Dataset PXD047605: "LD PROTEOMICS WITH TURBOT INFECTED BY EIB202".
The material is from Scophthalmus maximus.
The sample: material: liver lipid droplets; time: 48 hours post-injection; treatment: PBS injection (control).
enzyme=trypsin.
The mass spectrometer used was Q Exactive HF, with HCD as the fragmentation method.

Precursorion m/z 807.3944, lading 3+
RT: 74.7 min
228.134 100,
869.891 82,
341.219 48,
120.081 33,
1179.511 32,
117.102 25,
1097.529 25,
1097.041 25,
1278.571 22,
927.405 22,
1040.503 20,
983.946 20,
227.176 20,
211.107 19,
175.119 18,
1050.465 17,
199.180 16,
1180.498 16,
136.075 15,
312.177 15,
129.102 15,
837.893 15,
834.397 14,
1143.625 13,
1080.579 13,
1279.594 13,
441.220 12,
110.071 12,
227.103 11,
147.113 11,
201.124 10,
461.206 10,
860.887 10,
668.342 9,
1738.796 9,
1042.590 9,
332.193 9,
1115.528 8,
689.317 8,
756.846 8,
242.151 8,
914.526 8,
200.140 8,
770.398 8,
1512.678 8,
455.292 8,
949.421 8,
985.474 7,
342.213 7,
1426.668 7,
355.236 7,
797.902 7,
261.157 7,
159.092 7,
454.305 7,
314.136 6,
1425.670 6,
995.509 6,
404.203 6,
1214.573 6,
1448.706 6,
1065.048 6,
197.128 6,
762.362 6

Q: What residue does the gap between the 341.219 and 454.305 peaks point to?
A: The gap is 113.086, which matches leucine or isoleucine (L/I), residue mass 113.084.

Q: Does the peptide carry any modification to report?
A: Reportable modification: yes; oxidation on M15.

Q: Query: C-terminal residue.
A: The residue is arginine (R).

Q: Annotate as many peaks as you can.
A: 228.13 [b2], 869.89 [y14^2], 341.22 [b3], 120.08 [imm F], 1179.51 [y9], 1097.04 [y18^2], 1278.57 [y10], 927.41 [y15^2], 1040.50 [y17^2], 983.95 [y16^2], 227.18 [internal LL], 211.11 [b2-NH3], 175.12 [y1], 1050.47 [y8], 199.18 [internal LL-CO], 312.18 [y2], 837.89 [y14-CH4SO^2], 834.40 [y6], 441.22 [y3], 110.07 [imm H], 227.10 [internal PE], 461.21 [internal PESF], 860.89 [y14-H2O^2], 1738.80 [y14], 689.32 [internal PESFVE], 756.85 [y12^2], 242.15 [internal QL], 200.14 [a2], 770.40 [y6-CH4SO], 1512.68 [y12], 949.42 [y7], 1426.67 [y11 M+1], 355.24 [internal QLL], 454.31 [b4], 314.14 [internal PES], 1425.67 [y11], 1214.57 [y10-CH4SO]

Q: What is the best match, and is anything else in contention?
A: VQLLLDPESFVETDM(ox)FVEHR
Confidence: probable
Competing matches: none found